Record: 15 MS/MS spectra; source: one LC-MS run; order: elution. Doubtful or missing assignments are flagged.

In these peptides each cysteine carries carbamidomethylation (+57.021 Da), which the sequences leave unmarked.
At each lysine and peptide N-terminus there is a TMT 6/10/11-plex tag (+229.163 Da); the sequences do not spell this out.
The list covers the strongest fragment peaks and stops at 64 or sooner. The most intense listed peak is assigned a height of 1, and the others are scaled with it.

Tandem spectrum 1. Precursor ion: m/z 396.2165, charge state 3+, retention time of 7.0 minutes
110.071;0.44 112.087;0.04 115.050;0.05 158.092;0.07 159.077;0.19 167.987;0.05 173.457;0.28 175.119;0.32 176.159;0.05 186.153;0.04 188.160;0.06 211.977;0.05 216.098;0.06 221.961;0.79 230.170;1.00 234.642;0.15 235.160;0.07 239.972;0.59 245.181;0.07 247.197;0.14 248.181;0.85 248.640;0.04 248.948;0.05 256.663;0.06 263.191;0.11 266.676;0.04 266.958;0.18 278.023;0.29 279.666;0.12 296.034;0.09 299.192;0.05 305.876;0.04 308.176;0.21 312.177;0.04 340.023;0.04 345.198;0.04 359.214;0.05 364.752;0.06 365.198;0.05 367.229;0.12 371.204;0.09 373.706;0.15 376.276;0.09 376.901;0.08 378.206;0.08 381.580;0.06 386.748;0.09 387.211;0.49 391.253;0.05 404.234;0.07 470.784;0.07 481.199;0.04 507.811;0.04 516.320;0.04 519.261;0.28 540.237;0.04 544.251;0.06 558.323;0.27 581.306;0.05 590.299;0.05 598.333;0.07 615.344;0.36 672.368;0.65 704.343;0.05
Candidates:
* GGGGGGFHRR, probability 40%
Ions assigned:
110.071 → immonium H
112.087 → immonium R-NH3
158.092 → y1-NH3
175.119 → y1
230.170 → whole tag
234.642 → y3++
308.176 → y4++
365.198 → y6++
615.344 → y4
672.368 → y5

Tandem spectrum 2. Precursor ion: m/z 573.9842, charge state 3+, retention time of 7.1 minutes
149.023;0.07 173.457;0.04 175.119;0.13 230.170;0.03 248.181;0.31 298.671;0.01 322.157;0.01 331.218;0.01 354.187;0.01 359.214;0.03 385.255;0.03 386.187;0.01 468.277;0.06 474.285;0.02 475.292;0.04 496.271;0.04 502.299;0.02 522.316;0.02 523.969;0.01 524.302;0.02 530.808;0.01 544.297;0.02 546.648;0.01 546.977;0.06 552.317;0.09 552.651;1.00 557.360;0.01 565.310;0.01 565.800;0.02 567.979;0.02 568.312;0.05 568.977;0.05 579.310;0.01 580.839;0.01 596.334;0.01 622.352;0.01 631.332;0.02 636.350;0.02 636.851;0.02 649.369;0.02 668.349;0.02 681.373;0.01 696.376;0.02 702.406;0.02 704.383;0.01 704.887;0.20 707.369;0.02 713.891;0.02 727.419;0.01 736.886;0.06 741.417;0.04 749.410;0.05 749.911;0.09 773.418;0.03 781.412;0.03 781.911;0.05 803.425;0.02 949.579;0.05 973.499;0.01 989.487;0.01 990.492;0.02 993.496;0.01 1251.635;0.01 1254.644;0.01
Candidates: no reliable match

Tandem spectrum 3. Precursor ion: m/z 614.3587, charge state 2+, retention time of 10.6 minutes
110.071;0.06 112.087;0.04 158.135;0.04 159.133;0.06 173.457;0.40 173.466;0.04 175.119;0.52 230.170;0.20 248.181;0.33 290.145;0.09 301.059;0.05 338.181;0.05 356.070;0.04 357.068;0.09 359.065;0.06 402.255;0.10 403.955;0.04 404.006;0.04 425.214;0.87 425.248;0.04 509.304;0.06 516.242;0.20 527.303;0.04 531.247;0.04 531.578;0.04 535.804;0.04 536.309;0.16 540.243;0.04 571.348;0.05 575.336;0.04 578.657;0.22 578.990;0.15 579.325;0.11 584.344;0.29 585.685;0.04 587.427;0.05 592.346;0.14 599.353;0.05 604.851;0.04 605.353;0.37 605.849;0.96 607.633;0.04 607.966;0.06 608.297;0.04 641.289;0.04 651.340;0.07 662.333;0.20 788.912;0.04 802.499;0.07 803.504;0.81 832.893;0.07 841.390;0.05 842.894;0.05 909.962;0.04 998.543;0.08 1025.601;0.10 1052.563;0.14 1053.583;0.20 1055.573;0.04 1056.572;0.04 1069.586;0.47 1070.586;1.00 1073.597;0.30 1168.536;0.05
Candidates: unassigned

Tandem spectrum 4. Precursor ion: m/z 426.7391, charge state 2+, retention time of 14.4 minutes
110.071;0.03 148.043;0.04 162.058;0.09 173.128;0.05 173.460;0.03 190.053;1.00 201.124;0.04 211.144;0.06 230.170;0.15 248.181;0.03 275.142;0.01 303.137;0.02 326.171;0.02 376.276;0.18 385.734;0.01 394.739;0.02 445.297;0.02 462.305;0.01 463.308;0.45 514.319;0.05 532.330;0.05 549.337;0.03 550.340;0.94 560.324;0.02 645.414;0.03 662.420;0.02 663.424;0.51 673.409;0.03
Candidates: not identified

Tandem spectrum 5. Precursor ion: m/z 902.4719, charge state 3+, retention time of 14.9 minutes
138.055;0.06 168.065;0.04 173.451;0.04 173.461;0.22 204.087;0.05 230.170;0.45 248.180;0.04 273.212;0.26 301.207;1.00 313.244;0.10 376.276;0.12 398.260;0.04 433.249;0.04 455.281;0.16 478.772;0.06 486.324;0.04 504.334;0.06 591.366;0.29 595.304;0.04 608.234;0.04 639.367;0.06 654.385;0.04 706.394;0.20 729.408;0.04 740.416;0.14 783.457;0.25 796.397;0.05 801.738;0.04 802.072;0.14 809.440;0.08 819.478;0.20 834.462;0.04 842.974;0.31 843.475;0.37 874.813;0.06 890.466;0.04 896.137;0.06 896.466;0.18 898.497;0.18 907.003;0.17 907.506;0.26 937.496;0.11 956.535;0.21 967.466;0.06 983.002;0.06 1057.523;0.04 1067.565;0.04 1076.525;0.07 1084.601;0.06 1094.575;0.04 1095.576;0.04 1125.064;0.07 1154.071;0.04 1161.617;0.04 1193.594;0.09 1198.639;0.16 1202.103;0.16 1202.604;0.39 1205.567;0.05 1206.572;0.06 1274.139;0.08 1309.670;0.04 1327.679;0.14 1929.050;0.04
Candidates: unidentified

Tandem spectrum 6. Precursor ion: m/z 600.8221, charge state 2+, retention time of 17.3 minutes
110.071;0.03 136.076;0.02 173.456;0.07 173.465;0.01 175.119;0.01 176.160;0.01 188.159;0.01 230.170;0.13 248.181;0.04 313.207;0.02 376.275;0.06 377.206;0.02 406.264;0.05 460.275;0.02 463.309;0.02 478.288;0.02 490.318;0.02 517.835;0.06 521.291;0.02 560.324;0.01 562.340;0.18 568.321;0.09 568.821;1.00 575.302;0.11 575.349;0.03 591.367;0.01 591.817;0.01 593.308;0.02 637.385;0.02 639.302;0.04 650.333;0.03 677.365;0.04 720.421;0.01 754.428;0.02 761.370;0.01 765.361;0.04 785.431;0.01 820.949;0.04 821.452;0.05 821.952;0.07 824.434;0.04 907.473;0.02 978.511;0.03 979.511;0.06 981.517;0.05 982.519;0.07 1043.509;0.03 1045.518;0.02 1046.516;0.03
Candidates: unassigned

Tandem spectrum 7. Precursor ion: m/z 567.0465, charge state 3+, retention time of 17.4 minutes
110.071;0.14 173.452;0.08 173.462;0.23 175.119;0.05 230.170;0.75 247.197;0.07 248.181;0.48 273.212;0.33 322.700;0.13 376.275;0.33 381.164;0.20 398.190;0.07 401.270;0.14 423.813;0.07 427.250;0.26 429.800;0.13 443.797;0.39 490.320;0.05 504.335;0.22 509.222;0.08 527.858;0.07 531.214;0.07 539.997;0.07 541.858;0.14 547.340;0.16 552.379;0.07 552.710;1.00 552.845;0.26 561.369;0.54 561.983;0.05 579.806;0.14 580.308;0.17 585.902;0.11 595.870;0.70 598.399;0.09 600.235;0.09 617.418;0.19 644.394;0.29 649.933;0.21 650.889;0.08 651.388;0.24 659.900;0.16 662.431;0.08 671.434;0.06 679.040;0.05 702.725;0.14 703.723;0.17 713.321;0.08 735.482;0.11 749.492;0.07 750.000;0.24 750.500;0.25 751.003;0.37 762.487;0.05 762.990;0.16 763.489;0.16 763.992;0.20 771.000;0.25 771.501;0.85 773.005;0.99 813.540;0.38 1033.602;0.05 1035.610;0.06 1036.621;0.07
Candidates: unknown

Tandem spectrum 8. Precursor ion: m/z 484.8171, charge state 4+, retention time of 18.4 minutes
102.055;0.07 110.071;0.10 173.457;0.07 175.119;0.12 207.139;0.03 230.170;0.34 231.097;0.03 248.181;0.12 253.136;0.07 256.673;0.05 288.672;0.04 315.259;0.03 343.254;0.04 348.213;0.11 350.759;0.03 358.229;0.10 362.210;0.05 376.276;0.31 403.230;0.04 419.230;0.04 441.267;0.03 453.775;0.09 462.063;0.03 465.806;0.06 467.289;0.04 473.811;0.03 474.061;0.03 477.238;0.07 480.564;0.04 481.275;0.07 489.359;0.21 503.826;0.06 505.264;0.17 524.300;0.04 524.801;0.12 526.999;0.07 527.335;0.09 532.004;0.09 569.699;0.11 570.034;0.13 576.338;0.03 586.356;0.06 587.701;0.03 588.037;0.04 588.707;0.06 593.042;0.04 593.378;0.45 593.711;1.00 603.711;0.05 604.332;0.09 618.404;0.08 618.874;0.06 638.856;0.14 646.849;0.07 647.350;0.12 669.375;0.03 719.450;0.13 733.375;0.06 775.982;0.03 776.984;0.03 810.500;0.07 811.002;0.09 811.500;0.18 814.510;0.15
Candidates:
* IKTELCKK, probability 55%
Ions assigned:
102.055 → immonium E
230.170 → whole tag
315.259 → a1
343.254 → b1
350.759 → b2++
376.276 → y1
465.806 → b4++
480.564 → parent-NH3++++
503.826 → y4++
532.004 → y7+++
618.874 → y6++

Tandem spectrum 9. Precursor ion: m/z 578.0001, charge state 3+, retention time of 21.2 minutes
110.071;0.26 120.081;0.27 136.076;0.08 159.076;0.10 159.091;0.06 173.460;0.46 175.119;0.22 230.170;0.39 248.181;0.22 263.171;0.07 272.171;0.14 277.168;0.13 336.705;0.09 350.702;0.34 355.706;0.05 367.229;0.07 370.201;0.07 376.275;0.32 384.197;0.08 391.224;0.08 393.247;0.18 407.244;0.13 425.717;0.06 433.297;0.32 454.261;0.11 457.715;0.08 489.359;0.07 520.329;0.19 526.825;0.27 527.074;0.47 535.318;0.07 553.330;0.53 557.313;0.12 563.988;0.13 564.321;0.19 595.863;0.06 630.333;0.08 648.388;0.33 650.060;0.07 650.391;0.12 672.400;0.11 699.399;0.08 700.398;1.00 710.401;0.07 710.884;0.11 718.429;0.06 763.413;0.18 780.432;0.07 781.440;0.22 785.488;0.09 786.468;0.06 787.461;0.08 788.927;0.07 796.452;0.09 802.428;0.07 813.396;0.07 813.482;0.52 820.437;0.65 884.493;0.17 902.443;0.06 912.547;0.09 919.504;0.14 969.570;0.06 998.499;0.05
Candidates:
* HSVFIVGNAGSGK with an M+1 precursor, probability 90%
Ions assigned:
110.071 → immonium H
120.081 → immonium F
230.170 → whole tag
277.168 → b3++
350.702 → b4++
367.229 → b1
376.275 → y1
407.244 → b5++
433.297 → y2
454.261 → b2
520.329 → y3
535.318 → b3-H2O
553.330 → b3
648.388 → y5
672.400 → a4
700.398 → b4
785.488 → a5
802.428 → y7-NH3
813.482 → b5
912.547 → b6
969.570 → b7

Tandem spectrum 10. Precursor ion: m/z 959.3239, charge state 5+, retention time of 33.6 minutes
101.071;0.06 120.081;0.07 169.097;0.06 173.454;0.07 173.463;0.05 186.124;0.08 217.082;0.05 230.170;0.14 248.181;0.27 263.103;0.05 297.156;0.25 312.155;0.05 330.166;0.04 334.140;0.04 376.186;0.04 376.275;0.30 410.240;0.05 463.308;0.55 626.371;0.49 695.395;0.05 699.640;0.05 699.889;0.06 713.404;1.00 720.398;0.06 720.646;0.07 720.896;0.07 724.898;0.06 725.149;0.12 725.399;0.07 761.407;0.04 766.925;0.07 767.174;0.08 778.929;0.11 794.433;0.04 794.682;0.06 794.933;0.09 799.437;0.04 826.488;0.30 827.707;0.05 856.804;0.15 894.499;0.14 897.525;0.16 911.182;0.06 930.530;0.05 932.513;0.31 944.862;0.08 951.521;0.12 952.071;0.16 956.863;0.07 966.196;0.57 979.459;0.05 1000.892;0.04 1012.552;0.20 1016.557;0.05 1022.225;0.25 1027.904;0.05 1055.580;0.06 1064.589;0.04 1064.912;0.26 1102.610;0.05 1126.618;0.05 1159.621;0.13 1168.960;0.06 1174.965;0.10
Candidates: unassigned

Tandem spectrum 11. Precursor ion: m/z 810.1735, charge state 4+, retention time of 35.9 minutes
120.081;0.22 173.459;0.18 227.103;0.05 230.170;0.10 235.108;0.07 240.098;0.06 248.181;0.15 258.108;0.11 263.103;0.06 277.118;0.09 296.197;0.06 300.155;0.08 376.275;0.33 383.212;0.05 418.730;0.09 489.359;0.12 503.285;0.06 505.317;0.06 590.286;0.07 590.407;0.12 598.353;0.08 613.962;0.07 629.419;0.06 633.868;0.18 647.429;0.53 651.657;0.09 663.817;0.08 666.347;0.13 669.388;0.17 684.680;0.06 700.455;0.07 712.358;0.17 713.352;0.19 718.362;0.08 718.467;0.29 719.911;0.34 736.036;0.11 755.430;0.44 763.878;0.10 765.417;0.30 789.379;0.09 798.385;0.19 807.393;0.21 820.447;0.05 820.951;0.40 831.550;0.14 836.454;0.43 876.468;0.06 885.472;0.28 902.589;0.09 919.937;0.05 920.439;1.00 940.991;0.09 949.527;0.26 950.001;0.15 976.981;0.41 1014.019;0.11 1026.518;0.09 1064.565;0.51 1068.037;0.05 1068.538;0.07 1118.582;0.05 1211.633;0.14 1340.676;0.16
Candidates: no peptide assigned
Seems to contain ions of: NDANPETHAFVTSPEIVTALAIAGTLK, charge 4, m/z 810.46; its peaks: y1 376.275, y2 489.359, y3 590.407, y4 647.429, y5 718.467, y6 831.550, y7 902.589

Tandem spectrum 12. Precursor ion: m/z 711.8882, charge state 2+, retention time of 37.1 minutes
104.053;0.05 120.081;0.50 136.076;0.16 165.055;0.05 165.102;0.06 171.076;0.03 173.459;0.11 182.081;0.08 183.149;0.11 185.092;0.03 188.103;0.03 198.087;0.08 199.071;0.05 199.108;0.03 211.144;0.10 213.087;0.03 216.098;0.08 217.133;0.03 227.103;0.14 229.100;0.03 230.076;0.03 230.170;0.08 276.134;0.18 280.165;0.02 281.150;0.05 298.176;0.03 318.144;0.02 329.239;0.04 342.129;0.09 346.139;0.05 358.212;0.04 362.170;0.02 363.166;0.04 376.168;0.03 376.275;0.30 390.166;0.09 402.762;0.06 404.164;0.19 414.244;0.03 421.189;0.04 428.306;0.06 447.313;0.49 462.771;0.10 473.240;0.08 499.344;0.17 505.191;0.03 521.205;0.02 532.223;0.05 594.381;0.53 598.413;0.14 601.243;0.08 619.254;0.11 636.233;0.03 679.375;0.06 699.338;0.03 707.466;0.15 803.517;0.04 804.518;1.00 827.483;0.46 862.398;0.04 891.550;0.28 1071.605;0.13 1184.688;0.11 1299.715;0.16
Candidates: unassigned

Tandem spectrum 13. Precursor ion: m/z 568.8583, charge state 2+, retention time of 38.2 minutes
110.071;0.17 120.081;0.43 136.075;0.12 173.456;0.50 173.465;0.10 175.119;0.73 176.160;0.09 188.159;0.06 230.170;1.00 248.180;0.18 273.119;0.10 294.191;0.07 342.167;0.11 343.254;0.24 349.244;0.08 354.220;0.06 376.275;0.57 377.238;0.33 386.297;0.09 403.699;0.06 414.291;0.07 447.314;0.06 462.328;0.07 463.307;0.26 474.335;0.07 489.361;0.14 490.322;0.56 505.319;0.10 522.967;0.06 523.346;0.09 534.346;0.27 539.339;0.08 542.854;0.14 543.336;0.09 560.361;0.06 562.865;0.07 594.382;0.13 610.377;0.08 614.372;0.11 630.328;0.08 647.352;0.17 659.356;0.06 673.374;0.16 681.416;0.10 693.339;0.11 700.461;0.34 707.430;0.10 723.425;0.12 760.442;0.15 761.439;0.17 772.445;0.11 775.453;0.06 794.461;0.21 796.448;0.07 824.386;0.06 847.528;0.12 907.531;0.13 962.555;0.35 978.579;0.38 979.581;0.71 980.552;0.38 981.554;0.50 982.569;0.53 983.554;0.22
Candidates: no peptide assigned

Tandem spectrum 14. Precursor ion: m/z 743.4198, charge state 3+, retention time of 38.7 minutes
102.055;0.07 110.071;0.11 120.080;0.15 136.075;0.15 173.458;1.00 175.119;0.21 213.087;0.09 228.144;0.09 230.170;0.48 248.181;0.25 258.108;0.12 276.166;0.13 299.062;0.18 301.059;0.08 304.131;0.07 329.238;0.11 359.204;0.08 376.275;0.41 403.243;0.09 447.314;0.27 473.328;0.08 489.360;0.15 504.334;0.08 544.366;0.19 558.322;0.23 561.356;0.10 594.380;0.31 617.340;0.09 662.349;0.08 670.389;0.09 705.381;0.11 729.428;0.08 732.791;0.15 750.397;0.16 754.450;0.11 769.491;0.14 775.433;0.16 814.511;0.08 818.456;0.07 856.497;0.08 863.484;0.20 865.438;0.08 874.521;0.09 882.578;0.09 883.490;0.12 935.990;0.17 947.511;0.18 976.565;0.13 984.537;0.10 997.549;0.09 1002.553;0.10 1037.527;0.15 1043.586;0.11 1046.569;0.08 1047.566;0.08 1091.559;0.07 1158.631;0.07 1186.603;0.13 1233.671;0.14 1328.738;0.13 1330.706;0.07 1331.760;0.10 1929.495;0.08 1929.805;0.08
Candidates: unknown

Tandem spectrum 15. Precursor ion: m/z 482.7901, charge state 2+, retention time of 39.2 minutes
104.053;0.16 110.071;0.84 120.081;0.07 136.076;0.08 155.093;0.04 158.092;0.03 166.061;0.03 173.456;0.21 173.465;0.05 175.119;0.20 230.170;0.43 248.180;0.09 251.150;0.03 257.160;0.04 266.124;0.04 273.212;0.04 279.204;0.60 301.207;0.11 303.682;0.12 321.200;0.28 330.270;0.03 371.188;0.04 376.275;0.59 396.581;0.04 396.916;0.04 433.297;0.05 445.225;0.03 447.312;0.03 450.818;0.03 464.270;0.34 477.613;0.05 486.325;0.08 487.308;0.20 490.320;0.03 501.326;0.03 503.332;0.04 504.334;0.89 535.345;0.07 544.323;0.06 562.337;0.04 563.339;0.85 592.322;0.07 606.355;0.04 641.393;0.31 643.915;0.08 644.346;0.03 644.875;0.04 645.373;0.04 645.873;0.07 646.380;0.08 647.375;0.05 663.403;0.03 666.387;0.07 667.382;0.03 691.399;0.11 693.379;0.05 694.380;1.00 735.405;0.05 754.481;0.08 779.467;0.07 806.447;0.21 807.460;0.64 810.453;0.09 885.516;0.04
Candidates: not identified
Seems to contain ions of: AYVMLHQK, charge 3, m/z 483.29; its peaks: y1 376.275, b2 464.270, y2 504.334, b3 563.339, y3 641.393, b4 694.380, y4 754.481, b5 807.460, y5 885.516

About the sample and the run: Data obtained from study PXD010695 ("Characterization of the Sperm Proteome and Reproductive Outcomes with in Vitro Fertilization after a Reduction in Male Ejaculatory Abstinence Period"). The specimen is from Homo sapiens. The peptides result from digestion with trypsin. The peptide ions were fragmented by HCD; the mass spectrometer was Orbitrap Fusion.